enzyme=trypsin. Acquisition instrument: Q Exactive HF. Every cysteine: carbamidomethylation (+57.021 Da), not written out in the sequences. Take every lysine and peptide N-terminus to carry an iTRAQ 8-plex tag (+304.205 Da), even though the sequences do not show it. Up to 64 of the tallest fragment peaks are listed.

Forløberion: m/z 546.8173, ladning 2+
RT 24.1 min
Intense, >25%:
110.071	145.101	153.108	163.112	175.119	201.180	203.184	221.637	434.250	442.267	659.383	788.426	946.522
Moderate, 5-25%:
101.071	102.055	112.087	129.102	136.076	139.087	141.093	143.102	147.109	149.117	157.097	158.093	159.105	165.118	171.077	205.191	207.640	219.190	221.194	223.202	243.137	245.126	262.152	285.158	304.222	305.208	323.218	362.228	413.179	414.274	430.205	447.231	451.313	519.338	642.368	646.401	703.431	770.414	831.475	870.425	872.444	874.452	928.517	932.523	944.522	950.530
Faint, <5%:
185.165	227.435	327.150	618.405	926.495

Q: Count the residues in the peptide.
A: A total of 7 residues.

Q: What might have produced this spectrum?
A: ELVGQSR
Probability correct: 0.90

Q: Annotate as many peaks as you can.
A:
  434.250 b1
  175.119 y1
  659.383 y6
  447.231 y4
  245.126 y2-NH3
  158.093 y1-NH3
  112.087 imm R-NH3
  646.401 b3
  102.055 imm E
  101.071 imm Q
  262.152 y2
  703.431 b4
  519.338 a2
  285.158 internal VGQ
  831.475 b5
  430.205 y4-NH3
  642.368 y6-NH3
  618.405 a3

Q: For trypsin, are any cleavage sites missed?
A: None present.